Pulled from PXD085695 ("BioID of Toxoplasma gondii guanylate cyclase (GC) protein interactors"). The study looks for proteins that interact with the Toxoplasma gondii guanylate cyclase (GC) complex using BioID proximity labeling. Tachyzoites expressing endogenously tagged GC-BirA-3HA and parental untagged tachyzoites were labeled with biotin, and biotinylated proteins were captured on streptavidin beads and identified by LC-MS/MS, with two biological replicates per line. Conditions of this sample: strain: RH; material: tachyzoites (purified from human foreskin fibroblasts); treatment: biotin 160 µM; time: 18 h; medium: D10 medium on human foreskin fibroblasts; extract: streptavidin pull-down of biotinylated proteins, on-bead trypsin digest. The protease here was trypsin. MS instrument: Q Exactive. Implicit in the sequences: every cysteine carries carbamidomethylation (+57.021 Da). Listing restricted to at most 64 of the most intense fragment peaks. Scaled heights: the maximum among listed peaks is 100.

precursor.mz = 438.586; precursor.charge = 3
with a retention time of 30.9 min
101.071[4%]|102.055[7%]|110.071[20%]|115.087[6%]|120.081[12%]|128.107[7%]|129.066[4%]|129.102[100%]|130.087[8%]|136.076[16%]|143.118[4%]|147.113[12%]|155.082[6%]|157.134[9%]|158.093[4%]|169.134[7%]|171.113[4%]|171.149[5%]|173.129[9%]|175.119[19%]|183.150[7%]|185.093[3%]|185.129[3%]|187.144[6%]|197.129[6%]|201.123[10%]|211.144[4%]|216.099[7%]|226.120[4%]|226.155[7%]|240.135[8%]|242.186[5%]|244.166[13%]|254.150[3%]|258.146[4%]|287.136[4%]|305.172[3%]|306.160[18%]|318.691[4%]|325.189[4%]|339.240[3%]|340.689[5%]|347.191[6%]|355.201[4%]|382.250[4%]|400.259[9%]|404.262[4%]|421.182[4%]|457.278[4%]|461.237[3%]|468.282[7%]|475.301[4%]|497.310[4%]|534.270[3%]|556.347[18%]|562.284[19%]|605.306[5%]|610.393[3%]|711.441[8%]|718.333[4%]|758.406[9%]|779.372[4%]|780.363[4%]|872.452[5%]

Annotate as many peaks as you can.
147.113 y1 | 347.191 y3 | 461.237 y4 | 562.284 y5 | 758.406 y7 | 872.452 y8 | 201.123 b2 | 556.347 b5 | 129.102 y1-H2O | 130.087 y1-NH3 | 258.146 y2-H2O | 318.691 b6-NH3 2+ | 173.129 a2 | 287.136 int. TNA | 457.278 int. TLKN | 102.055 immonium E

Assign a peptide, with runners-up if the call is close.
VTLKNPVTNAEK (almost certain, 99%)
Probably co-isolated: ATKVPLVAEKPLKEPK, charge 4, m/z 437.77; its peaks: 244.166 y2 | 400.259 b4 | 497.310 b5 | 610.393 b6 | 711.441 y6